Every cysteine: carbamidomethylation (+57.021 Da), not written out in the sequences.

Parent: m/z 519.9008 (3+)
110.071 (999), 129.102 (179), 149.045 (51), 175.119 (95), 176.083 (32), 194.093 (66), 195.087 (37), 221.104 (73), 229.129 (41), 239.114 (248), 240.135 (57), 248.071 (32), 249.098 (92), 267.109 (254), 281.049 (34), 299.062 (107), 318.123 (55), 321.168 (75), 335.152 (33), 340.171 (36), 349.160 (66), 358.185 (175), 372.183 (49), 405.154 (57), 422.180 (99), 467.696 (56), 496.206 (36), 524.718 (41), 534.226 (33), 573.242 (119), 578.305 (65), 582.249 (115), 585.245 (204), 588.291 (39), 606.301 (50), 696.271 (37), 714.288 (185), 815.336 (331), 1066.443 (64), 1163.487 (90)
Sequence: HEKPGGHTEYSCR
Estimated confidence: firm, 99%
Modified residues: only the fixed ones | Formula: C64H96N22O22S | Error: +1.0 ppm | Matched intensity: 79% | Cleavages seen: 10 of 12 | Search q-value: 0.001 | Measured neutral mass: 1556.681 Da
Assignments: 175.119 (y1) | 335.152 (y2) | 422.180 (y3) | 585.245 (y4) | 714.288 (y5) | 815.336 (y6) | 1066.443 (y9) | 1163.487 (y10) | 582.249 (y10^2) | 267.109 (b2) | 606.301 (b6) | 372.183 (b7^2) | 318.123 (y2-NH3) | 405.154 (y3-NH3) | 696.271 (y5-H2O) | 467.696 (y7-H2O^2) | 496.206 (y8-H2O^2) | 524.718 (y9-H2O^2) | 573.242 (y10-H2O^2) | 249.098 (b2-H2O) | 588.291 (b6-H2O) | 239.114 (a2) | 578.305 (a6) | 195.087 (internal GH) | 248.071 (internal SC) | 349.160 (internal PGGH) | 110.071 (H immonium)

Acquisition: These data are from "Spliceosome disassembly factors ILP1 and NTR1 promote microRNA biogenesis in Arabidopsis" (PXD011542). The material is from Arabidopsis thaliana. Study of how the intron lariat spliceosome disassembly factors ILP1 and NTR1 promote microRNA biogenesis in Arabidopsis. Immunoprecipitation with GFP-Trap from flowers of plants expressing ILP1-GFP or free GFP (35S-GFP control), followed by LC-MS/MS, identifies ILP1-interacting proteins such as NTR1. Recorded for this sample: material: flowers; genotype: ILP1-GFP transgenic; treatment: pull-down with ILP1-GFP bait; extract: GFP-Trap immunoprecipitate. Proteolytic enzyme: trypsin. MS2 spectra: HCD, acquired on LTQ Orbitrap Elite.